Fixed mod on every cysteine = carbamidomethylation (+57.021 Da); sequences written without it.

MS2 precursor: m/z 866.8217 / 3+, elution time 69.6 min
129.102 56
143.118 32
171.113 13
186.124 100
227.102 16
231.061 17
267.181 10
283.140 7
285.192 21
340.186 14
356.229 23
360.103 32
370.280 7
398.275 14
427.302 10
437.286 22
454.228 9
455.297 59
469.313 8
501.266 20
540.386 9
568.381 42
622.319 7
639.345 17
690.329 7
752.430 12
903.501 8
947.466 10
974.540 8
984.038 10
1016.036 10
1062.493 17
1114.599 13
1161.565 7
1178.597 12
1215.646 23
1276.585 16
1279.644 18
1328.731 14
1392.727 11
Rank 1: AVGKVIPELNGKLTGM(+15.99)AFRVPTANV
Estimated confidence: 90%
Calculated mass: 2597.4363 Da
Protein: Glyceraldehyde-3-phosphate dehydrogenase (GAPDH, P04406)
Organism: Homo sapiens
Assignments:
* 501.27 = y5
* 903.50 = y8
* 974.54 = y9
* 1178.60 = y11
* 1279.64 = y12
* 1392.73 = y13
* 1016.04 = y19 2+
* 171.11 = b2
* 356.23 = b4
* 455.30 = b5
* 568.38 = b6
* 1114.60 = y11-CH4SO
* 1161.57 = y11-NH3
* 1215.65 = y12-CH4SO
* 1328.73 = y13-CH4SO
* 984.04 = y19-CH4SO 2+
* 437.29 = b5-H2O
* 143.12 = a2
* 427.30 = a5
* 540.39 = a6
* 285.19 = internal VGK
* 340.19 = internal IPE
* 398.28 = internal GKVI
* 454.23 = internal PELN
* 639.35 = internal PELNGK

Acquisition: Taxon: Homo sapiens. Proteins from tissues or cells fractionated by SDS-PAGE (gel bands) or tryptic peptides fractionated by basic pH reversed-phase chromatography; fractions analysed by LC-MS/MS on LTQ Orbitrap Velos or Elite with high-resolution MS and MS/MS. Sample conditions: clinical group: histologically normal; time: adult; material: rectum; extract: basic reversed-phase peptide fractionation; method: basic reversed-phase fractionation, LTQ Orbitrap Elite; fraction: 08. Fragmentation technique: HCD.